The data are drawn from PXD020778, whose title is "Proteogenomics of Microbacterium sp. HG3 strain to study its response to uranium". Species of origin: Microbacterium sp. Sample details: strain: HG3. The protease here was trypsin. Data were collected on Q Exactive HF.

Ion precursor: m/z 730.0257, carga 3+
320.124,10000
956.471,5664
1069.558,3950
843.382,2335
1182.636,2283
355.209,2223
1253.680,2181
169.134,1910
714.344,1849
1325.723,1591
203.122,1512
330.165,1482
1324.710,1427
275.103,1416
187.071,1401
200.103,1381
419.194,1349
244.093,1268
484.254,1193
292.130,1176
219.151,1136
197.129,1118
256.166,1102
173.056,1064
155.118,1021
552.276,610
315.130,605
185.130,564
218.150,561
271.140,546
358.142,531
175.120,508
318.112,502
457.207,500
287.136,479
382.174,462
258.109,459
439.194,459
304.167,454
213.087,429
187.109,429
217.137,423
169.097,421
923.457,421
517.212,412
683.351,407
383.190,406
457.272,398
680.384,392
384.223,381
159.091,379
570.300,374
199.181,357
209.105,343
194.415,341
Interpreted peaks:
mz,ion
320.12,b3
956.47,y8
1069.56,y9
843.38,y7
1182.64,y10
355.21,y3
1253.68,y11
714.34,y6
1325.72,y12 M+1
1324.71,y12
187.07,internal-GE
200.10,internal-GAA
419.19,b4
244.09,internal-GEG
484.25,y4
292.13,a3
256.17,internal-AAL
173.06,b2
315.13,internal-GEGA
185.13,internal-AL
218.15,y2
271.14,internal-GAAA
318.11,internal-MGE
258.11,internal-EGA
304.17,internal-GFV
209.11,internal-HA
Top hit: DGFVMGEGAAALILETEEHAK, almost certain
PTMs: none; Chemical formula: C95H150N24O33S; Calculated monoisotopic mass: 2187.0518 Da; Error: +1.6 ppm; Share of listed intensity explained: 71%; Backbone bonds with an ion: 13 of 20; Neutral mass: 2187.055 Da